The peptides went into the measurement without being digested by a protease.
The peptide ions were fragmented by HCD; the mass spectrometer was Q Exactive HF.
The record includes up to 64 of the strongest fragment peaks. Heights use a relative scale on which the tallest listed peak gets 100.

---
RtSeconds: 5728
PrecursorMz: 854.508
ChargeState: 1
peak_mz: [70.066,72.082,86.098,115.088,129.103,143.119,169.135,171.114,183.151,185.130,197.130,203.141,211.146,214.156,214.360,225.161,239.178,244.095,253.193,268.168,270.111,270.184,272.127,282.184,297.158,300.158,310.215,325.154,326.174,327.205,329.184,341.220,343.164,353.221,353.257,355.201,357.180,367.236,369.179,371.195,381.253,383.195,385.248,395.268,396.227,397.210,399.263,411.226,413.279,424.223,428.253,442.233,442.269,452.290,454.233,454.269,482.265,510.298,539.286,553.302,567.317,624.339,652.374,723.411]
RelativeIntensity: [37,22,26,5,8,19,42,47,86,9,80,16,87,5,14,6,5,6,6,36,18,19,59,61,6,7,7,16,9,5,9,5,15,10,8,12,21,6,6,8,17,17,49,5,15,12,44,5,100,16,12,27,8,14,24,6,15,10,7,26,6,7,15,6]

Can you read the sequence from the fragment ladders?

A precursor at m/z 854.508 with charge 1+ means a neutral mass of 853.501 Da.

b series (read from the N-terminus; start 1.007, a proton):
b2 171.114: +170.107 = a mass that would fit A + V, or G + L/I
b3 270.184: +99.070 = V
b4 327.205: +57.021 = G
b5 442.233: +115.028 = D
b6 539.286: +97.053 = P
b7 652.374: +113.088 = L/I
b8 723.411: +71.037 = A
Delta (MH+ - H2O - last b): 113.09 = L/I

The steps fix [170.107]VGDPLAL, where a mass stands for residues that they leave open. I and L are not distinguished.

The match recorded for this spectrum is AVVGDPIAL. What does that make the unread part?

AV weighs 170.106, for the gap of 170.107.
Calculated mass 853.491 Da; observed 853.501 Da.

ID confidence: very strong
Peak annotations:
y4	413.279
int. PIA	282.184
int. VGD	272.127
b2	171.114
imm P	70.066
b5	442.233
imm L/I	86.098
imm V	72.082
a2	143.119
b3	270.184
int. GDP	270.111
int. GDPI	383.195
y2	203.141
b5-H2O	424.223
b7	652.374
int. DPIA	397.210
y5-H2O	510.298
int. DPI	326.174
y2-H2O	185.130
int. VVGD	371.195
b6	539.286
b8	723.411
int. VGDP	369.179
y6-H2O	567.317
y4-H2O	395.268
b4	327.205